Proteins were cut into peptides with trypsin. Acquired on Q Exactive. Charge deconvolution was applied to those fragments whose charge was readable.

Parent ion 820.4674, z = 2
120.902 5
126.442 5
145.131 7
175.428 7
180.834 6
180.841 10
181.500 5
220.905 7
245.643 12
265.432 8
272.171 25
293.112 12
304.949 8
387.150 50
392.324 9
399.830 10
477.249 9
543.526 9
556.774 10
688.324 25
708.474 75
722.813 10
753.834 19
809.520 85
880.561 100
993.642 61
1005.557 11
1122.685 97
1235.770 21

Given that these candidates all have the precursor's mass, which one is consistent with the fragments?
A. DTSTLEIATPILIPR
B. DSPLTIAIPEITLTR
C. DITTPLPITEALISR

A (DTSTLEIATPILIPR). b and y ions with a match: 7 for A, 0 for B and 0 for C.

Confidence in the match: near certain
Fragment ions: 272.171 = y2 | 708.474 = y6 | 809.520 = y7 | 880.561 = y8 | 993.642 = y9 | 1122.685 = y10 | 1235.770 = y11 | 387.150 = b4-H2O